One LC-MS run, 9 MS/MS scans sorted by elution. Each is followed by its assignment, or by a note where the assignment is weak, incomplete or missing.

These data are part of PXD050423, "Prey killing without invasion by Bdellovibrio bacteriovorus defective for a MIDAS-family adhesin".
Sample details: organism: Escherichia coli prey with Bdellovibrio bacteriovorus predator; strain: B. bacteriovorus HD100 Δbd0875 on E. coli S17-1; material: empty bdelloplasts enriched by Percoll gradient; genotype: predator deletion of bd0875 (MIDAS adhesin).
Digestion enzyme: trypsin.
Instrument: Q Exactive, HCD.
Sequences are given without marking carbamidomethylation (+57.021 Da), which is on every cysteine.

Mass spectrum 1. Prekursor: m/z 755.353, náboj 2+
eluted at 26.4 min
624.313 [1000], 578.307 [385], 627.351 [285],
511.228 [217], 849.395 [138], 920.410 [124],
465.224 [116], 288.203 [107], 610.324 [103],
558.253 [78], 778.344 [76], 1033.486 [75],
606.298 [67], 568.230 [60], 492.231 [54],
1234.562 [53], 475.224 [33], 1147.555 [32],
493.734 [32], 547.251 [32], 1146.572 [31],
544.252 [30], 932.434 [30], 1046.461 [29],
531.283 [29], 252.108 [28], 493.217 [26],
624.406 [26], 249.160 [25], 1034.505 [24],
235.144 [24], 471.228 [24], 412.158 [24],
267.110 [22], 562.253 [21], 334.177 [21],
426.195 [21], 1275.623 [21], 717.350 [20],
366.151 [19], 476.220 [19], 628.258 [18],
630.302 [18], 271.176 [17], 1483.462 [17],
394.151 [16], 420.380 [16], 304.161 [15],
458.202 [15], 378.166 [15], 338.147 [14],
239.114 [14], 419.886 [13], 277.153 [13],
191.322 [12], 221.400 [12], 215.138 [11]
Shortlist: unknown

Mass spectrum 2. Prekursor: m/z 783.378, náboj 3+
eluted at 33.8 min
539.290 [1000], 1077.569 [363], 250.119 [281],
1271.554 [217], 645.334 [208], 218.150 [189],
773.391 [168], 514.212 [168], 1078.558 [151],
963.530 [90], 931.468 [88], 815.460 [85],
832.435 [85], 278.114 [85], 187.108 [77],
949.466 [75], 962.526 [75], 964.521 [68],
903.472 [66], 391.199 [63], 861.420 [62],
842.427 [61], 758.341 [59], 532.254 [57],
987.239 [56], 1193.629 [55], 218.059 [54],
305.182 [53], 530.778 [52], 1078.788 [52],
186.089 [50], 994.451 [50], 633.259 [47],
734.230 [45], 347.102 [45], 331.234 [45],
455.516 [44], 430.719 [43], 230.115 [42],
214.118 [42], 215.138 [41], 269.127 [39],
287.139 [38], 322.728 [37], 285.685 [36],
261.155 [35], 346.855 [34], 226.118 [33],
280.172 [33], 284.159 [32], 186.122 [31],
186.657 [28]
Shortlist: {"NYLTEHPEATDPRDYLQSAK": 0.90}
Modified residues: none; Explained intensity: 60%; Order taken from the database: N1-Y2, T4-H6, P7-D11, P12-Q17, A19-K20
Peak annotations: 215.14 (int LT) | 218.15 (y_2) | 250.12 (a_2) | 278.11 (b_2) | 305.18 (y_3) | 391.20 (b_3) | 514.21 (int PEATD) | 530.78 (y_9-NH3(2+)) | 532.25 (int PRDY) | 539.29 (y_9(2+)) | 645.33 (int PRDYL) | 758.34 (b_6) | 773.39 (int PRDYLQ) | 1077.57 (y_9) | 1271.55 (b_11)

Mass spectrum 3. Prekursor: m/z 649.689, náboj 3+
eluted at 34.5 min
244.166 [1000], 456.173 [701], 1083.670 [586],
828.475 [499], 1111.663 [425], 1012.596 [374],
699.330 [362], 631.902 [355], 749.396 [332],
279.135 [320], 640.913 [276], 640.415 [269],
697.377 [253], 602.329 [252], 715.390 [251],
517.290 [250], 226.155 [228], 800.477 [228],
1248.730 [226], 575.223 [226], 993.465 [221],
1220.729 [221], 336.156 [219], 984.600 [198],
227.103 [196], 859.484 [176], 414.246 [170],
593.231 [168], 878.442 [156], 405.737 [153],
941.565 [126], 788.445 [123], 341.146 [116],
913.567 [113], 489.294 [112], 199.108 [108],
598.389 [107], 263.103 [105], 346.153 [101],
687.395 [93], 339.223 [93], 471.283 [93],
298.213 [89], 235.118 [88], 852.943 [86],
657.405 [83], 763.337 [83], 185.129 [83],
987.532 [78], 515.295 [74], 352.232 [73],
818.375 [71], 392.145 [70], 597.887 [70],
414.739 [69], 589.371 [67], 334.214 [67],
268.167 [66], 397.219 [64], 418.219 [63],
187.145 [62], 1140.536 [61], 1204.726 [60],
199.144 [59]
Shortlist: {"RGFGVPTLIAVHPENDPK": 0.99}
Modified residues: none; Explained intensity: 57%; Order taken from the database: R1-G4, P6-T7, P13-D16, P17-K18
Peak annotations: 226.16 (y_2-H2O) | 244.17 (y_2) | 298.21 (int LIA) | 341.15 (int PEN) | 405.74 (b_8-H2O(2+)) | 414.74 (b_8(2+)) | 418.22 (b_4) | 456.17 (int PEND) | 471.28 (b_9(2+)) | 489.29 (a_5) | 517.29 (b_5) | 687.40 (a_7) | 697.38 (b_7-H2O) | 699.33 (y_6) | 715.39 (b_7) | 800.48 (a_8) | 818.38 (y_7-H2O) | 828.48 (b_8) | 913.57 (a_9) | 941.57 (b_9) | 984.60 (a_10) | 1012.60 (b_10) | 1083.67 (a_11) | 1111.66 (b_11) | 1220.73 (a_12) | 1248.73 (b_12)
Probable second peptide in the scan: SAFDEFSTPAAR (2+), giving 414.25 (y_4) | 515.30 (y_5) | 602.33 (y_6) | 749.40 (y_7) | 878.44 (y_8) | 993.47 (y_9) | 1140.54 (y_10)

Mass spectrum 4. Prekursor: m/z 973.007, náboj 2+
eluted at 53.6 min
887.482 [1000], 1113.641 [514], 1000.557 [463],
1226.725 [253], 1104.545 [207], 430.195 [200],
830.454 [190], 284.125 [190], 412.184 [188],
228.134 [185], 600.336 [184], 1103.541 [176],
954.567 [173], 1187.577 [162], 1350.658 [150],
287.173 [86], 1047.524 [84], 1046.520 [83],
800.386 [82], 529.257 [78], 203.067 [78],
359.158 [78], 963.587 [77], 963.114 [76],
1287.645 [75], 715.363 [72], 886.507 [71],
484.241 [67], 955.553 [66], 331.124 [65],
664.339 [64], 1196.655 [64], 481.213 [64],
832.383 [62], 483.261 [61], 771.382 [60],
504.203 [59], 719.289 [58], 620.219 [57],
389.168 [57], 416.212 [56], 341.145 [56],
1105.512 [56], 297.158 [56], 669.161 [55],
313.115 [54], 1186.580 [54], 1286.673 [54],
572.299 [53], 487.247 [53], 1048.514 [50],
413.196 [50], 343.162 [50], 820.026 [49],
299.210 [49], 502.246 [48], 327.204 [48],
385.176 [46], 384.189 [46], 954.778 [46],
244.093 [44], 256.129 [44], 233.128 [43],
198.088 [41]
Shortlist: {"DSQSSDVIIIGGGATGAGIAR": 0.90}
Modified residues: none; Explained intensity: 42%; Order taken from the database: D1-S2, S4-D6, G12-R21
Peak annotations: 203.07 (b_2) | 228.13 (int IGG) | 313.12 (b_3-H2O) | 331.12 (b_3) | 389.17 (int SSDV) | 620.22 (b_6) | 719.29 (b_7) | 830.45 (y_10) | 832.38 (b_8) | 887.48 (y_11) | 1000.56 (y_12) | 1113.64 (y_13) | 1226.73 (y_14)

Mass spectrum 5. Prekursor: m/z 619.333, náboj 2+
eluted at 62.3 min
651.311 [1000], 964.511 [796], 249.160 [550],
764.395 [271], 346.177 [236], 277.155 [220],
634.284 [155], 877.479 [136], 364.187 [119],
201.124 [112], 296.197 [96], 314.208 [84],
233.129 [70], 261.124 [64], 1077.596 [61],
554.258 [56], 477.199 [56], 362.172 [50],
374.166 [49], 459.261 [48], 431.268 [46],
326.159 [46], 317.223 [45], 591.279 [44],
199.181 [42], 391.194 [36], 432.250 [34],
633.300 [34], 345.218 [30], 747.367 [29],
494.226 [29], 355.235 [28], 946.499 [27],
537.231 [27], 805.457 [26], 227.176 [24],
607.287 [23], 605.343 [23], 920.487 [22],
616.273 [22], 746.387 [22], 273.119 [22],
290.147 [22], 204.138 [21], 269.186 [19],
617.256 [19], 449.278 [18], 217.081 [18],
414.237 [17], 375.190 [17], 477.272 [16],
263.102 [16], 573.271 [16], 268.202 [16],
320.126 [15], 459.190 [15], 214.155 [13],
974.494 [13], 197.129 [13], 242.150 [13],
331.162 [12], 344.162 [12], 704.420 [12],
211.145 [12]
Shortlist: unassigned

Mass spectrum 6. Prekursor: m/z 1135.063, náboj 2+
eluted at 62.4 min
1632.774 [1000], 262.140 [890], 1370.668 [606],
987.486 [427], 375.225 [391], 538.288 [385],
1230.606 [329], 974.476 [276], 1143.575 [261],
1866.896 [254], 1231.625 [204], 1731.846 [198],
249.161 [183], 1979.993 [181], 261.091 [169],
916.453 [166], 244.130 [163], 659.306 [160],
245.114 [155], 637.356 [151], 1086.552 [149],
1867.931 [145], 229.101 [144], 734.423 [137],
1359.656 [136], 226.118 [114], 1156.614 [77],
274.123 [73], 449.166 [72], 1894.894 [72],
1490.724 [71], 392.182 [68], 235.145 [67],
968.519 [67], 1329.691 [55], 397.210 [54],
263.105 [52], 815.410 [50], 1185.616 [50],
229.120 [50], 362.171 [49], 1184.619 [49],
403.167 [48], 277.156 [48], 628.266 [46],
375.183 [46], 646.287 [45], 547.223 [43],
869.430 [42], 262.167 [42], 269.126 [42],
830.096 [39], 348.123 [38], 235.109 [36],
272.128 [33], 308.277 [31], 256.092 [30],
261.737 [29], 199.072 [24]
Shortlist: {"AAMESGVATRPIADFDVYIDK": 0.99}
Modified residues: none; Explained intensity: 63%; Order taken from the database: A1-M3, S5-G6, A8-R10, P11-I12, A13-D14, F15-D16, D20-K21
Peak annotations: 229.12 (int ID) | 235.11 (int DF-CO) | 244.13 (y_2-H2O) | 245.11 (y_2-NH3) | 249.16 (int YI-CO) | 261.09 (int ME) | 262.14 (y_2) | 263.11 (int DF) | 274.12 (b_3) | 277.16 (int YI) | 348.12 (int MES) | 362.17 (int FDV) | 375.23 (y_3) | 392.18 (int YID) | 397.21 (int PIAD) | 403.17 (b_4) | 449.17 (int ADFD) | 538.29 (y_4) | 547.22 (b_6) | 637.36 (y_5) | 646.29 (b_7) | 659.31 (int PIADFD) | 974.48 (b_10) | 1156.61 (a_12) | 1184.62 (b_12) | 1185.62 (b_12 M+1) | 1370.67 (b_14) | 1632.77 (b_16) | 1731.85 (b_17) | 1894.89 (b_18)

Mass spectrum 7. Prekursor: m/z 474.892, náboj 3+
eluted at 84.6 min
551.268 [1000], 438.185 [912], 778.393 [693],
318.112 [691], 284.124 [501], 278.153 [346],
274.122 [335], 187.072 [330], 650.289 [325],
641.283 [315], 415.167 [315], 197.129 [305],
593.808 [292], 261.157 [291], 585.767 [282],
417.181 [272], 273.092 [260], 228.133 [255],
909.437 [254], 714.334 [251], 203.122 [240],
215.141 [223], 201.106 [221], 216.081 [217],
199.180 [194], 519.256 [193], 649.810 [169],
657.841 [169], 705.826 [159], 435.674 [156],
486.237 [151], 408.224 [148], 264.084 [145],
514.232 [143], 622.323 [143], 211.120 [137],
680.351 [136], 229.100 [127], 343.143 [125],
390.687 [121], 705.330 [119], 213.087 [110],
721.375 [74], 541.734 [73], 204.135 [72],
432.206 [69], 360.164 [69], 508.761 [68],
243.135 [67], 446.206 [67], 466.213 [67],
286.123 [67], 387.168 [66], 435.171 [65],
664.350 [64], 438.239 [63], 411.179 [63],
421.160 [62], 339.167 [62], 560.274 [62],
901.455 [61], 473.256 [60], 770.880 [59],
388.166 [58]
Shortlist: {"DAMVPMGGLLCMK": 0.99}
Modified residues: only the fixed ones; Explained intensity: 41%; Order taken from the database: D1-A2, M12-K13
Peak annotations: 187.07 (b_2) | 228.13 (int GGL) | 278.15 (y_2) | 286.12 (int PMG) | 318.11 (b_3) | 343.14 (int PMGG) | 417.18 (b_4) | 421.16 (y_3-NH3) | 438.19 (y_3) | 486.24 (a_5) | 514.23 (b_5) | 551.27 (y_4) | 664.35 (y_5) | 721.38 (y_6) | 778.39 (y_7) | 909.44 (y_8)

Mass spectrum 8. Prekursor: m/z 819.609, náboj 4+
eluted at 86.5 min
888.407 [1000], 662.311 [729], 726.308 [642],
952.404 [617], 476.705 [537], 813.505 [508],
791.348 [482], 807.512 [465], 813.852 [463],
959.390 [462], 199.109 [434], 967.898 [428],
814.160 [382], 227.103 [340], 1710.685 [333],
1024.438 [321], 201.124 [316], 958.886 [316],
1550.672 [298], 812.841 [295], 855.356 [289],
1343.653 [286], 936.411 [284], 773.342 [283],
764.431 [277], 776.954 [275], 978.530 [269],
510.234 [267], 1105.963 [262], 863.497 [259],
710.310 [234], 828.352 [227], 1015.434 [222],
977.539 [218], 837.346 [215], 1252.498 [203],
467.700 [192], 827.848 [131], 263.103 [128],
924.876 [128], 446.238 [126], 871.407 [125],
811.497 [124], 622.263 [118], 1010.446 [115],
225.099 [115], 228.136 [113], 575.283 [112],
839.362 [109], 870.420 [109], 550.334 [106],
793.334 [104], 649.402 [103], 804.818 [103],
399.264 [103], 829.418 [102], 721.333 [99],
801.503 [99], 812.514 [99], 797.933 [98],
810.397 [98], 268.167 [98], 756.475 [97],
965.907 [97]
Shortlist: {"FDFPDRDDENWLCHSLYLPESESM(ox)TR": 0.90}
Modified residues: oxidation on M24; Explained intensity: 49%; Order taken from the database: F1-D2, F3-D5, R6-L12, H14-S15, S21-E22, S23-R26
Peak annotations: 263.10 (b_2) | 446.24 (y_4-CH4SO) | 467.70 (y_8-H2O(2+)) | 476.71 (y_8(2+)) | 510.23 (y_4) | 575.28 (y_5-CH4SO) | 622.26 (b_5) | 662.31 (y_11-H2O(2+)) | 726.31 (y_6) | 791.35 (y_7-CH4SO) | 837.35 (y_7-H2O) | 855.36 (y_7) | 888.41 (y_8-CH4SO) | 952.40 (y_8) | 958.89 (b_15-H2O(2+)) | 959.39 (b_15-NH3(2+)) | 967.90 (b_15(2+)) | 1015.43 (b_16-H2O(2+)) | 1024.44 (b_16(2+)) | 1105.96 (b_17(2+)) | 1550.67 (b_12) | 1710.69 (b_13)

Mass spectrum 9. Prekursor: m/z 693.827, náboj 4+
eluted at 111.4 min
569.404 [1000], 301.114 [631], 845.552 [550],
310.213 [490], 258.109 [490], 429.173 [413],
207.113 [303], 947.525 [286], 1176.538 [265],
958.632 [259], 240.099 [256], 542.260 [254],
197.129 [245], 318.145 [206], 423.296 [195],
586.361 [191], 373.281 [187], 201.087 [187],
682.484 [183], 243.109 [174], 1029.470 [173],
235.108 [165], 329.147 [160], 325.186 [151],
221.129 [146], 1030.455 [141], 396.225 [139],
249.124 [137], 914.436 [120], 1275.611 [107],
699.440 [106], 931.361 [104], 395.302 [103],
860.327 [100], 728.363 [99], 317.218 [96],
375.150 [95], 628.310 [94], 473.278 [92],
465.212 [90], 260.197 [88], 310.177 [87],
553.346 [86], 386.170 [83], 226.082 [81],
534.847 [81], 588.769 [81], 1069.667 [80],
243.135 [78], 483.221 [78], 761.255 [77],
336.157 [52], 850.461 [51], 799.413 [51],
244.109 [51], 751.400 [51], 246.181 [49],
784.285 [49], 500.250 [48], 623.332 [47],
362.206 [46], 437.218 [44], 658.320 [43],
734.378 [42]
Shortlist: {"AYTFIWGMVGENQVFDDMDHVAVK": 0.90}
Modified residues: none; Explained intensity: 18%; Order taken from the database: A1-Y2, I5-Q13, M18-D19, H20-V21, V23-K24
Peak annotations: 207.11 (a_2) | 235.11 (b_2) | 246.18 (y_2) | 317.22 (y_3) | 318.15 (b_3-H2O) | 336.16 (b_3) | 465.21 (b_4-H2O) | 483.22 (b_4) | 553.35 (y_5) | 588.77 (y_10(2+)) | 799.41 (y_7) | 914.44 (y_8) | 1029.47 (y_9) | 1176.54 (y_10) | 1275.61 (y_11)